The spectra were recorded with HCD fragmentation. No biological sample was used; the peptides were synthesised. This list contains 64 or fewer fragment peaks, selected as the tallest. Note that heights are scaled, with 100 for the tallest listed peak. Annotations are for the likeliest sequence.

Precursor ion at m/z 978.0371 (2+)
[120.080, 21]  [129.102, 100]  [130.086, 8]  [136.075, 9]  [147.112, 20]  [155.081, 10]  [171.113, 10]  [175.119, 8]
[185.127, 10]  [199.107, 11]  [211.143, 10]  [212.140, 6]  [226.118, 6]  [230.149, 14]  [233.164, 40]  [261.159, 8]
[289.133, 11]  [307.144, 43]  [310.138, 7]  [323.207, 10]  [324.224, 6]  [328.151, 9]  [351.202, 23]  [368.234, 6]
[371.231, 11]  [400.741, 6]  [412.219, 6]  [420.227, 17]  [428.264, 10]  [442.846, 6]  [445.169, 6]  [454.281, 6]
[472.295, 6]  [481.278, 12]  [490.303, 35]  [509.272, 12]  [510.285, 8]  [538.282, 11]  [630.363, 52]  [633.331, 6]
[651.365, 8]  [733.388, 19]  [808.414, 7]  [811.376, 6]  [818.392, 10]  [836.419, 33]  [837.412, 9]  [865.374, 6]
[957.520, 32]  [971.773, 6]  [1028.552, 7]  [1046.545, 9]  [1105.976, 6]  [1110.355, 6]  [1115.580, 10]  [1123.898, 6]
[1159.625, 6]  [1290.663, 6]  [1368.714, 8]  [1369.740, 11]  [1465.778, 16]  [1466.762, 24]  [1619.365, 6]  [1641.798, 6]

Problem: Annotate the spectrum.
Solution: [(147.112, "y1 +K"), (307.144, "y2 +C(cam)"), (420.227, "y3 +L"), (630.363, "y5 +PL"), (957.520, "y8 +PTE"), (1028.552, "y9 +A"), (1115.580, "y10 +S"), (1368.714, "y13 +PGV"), (1465.778, "y14 +P"), (733.388, "y14^2"), (261.159, "b2 +FI"), (490.303, "b4 +KT"), (129.102, "y1-H2O"), (130.086, "y1-NH3"), (289.133, "y2-H2O"), (472.295, "b4-H2O"), (233.164, "a2"), (310.138, "int PTE-H2O"), (328.151, "int PTE"), (351.202, "int PPGV"), (412.219, "int PGVSA"), (509.272, "int PPGVSA"), (120.080, "Imm-F")]

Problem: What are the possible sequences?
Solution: FIKTPPGVSAPTEPLLC(cam)K
Probability correct: 99%

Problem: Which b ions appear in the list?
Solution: b2 and b4.